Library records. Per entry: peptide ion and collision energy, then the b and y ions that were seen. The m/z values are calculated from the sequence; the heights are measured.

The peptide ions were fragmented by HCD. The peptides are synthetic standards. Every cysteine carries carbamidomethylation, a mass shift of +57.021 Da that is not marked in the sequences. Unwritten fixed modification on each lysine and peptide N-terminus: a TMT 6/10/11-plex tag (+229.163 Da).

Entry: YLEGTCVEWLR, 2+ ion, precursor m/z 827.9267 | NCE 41
175.119 = 100.00 (y1)
288.203 = 13.00 (y2)
393.234 = 58.98 (b1)
474.282 = 39.99 (y3)
506.318 = 27.00 (b2)
603.325 = 7.00 (y4)
635.360 = 30.00 (b3)
692.382 = 16.00 (b4)
702.393 = 10.00 (y5)
793.429 = 18.99 (b5)
953.460 = 26.00 (b6)
1020.493 = 27.00 (y8)
1052.528 = 11.00 (b7)
1149.536 = 10.00 (y9)
1181.571 = 21.00 (b8)
1262.620 = 11.00 (y10)

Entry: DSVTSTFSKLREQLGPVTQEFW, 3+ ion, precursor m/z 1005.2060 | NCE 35
205.097 = 100.00 (y1)
345.197 = 46.68 (b1)
352.166 = 86.65 (y2)
432.229 = 26.66 (b2)
531.298 = 26.66 (b3)
632.345 = 13.33 (b4)
706.395 = 23.34 (b9²⁺)
719.377 = 13.33 (b5)
762.937 = 13.33 (b10²⁺)
820.425 = 10.00 (b6)
840.988 = 16.67 (b11²⁺)
905.509 = 23.34 (b12²⁺)
963.457 = 6.67 (y8)
967.493 = 6.67 (b7)
969.538 = 43.33 (b13²⁺)
1026.080 = 33.33 (b14²⁺)
1054.591 = 53.32 (b15²⁺)
1103.118 = 13.33 (b16²⁺)
1152.652 = 46.68 (b17²⁺)
1203.176 = 33.33 (b18²⁺)
1267.205 = 20.00 (b19²⁺)
1331.726 = 43.33 (b20²⁺)

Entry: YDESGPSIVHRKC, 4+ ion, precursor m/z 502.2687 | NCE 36
179.048 = 3.00 (y1)
310.183 = 2.00 (y5³⁺)
346.707 = 2.00 (y3²⁺)
393.234 = 10.00 (b1)
409.239 = 26.00 (y8³⁺)
415.237 = 18.99 (y4²⁺)
428.247 = 7.00 (y9³⁺)
457.257 = 2.00 (y10³⁺)
464.771 = 38.99 (y5²⁺)
508.260 = 62.99 (b2)
521.313 = 37.01 (y6²⁺)
536.306 = 5.00 (y2)
564.829 = 100.00 (y7²⁺)
613.355 = 64.01 (y8²⁺)
637.303 = 39.99 (b3)
641.866 = 31.01 (y9²⁺)
685.382 = 11.00 (y10²⁺)
724.335 = 16.00 (b4)
781.357 = 23.00 (b5)
965.441 = 1.00 (b7)

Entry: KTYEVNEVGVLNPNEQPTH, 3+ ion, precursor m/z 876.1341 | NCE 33
156.077 = 41.99 (y1)
257.124 = 10.00 (y2)
294.218 = 1.00 (b1²⁺)
344.742 = 2.00 (b2²⁺)
354.177 = 52.00 (y3)
411.691 = 4.00 (y7²⁺)
426.273 = 4.00 (b3²⁺)
482.236 = 4.00 (y4)
490.794 = 33.01 (b4²⁺)
540.329 = 16.00 (b5²⁺)
587.428 = 5.00 (b1)
597.350 = 37.01 (b6²⁺)
611.278 = 4.00 (y5)
661.871 = 96.00 (b7²⁺)
688.476 = 2.00 (b2)
711.406 = 41.99 (b8²⁺)
725.321 = 3.00 (y6)
739.916 = 100.00 (b9²⁺)
789.451 = 47.00 (b10²⁺)
822.374 = 25.00 (y7)
845.993 = 17.00 (b11²⁺)
851.539 = 2.00 (b3)
903.014 = 14.00 (b12²⁺)
936.417 = 8.00 (y8)
951.540 = 2.00 (b13²⁺)
980.582 = 8.00 (b4)
1049.501 = 6.00 (y9)
1073.083 = 2.00 (b15²⁺)
1079.650 = 5.00 (b5)
1137.113 = 1.00 (b16²⁺)
1148.569 = 1.00 (y10)
1193.693 = 4.00 (b6)
1205.591 = 7.00 (y11)
1236.163 = 1.00 (b18²⁺)
1304.659 = 2.00 (y12)
1322.736 = 6.00 (b7)
1421.804 = 3.00 (b8)
1478.826 = 4.00 (b9)
1577.894 = 3.00 (b10)
1690.978 = 1.00 (b11)

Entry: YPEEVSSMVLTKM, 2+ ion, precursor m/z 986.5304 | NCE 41
393.234 = 100.00 (b1)
490.286 = 5.00 (b2)
507.316 = 32.01 (y2)
608.364 = 42.99 (y3)
619.329 = 17.00 (b3)
721.448 = 37.01 (y4)
748.371 = 37.99 (b4)
820.516 = 18.01 (y5)
847.440 = 11.00 (b5)
934.472 = 5.00 (b6)
951.557 = 6.00 (y6)
1021.504 = 15.00 (b7)
1038.589 = 6.00 (y7)
1125.621 = 11.00 (y8)
1152.544 = 10.00 (b8)
1251.613 = 7.00 (b9)

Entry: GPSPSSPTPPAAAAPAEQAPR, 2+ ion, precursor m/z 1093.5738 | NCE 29
175.119 = 5.00 (y1)
272.172 = 14.00 (y2)
287.192 = 18.99 (b1)
343.209 = 8.00 (y3)
384.244 = 3.00 (b2)
471.267 = 75.98 (y4)
600.310 = 3.00 (y5)
623.831 = 13.00 (y13²⁺)
655.361 = 25.00 (b5)
742.393 = 60.99 (b6)
768.400 = 33.01 (y7)
839.437 = 15.00 (y8)
910.474 = 14.00 (y9)
940.494 = 72.02 (b8)
950.482 = 16.00 (y20²⁺)
981.511 = 9.00 (y10)
1052.548 = 6.00 (y11)
1149.601 = 13.00 (y12)
1205.636 = 9.00 (b11)
1246.654 = 100.00 (y13)
1276.673 = 13.00 (b12)
1347.702 = 28.00 (y14)
1418.748 = 42.99 (b14)
1444.754 = 72.02 (y15)
1531.786 = 20.00 (y16)
1618.818 = 6.00 (y17)
1715.871 = 47.00 (y18)
1802.903 = 4.00 (y19)
1843.939 = 3.00 (b18)
1899.956 = 8.00 (y20)
1914.976 = 7.00 (b19)

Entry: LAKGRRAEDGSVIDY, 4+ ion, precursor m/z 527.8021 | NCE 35
182.081 = 68.02 (y1)
297.108 = 45.00 (y2)
380.929 = 2.00 (b6³⁺)
447.622 = 7.00 (b8³⁺)
485.965 = 62.99 (b9³⁺)
492.840 = 1.00 (b5²⁺)
504.972 = 7.00 (b10³⁺)
533.983 = 75.00 (b11³⁺)
567.005 = 100.00 (b12³⁺)
604.700 = 29.00 (b13³⁺)
643.042 = 95.02 (b14³⁺)
670.930 = 1.00 (b8²⁺)
728.443 = 7.00 (b9²⁺)
756.954 = 1.00 (b10²⁺)
800.470 = 12.00 (b11²⁺)
850.004 = 10.00 (b12²⁺)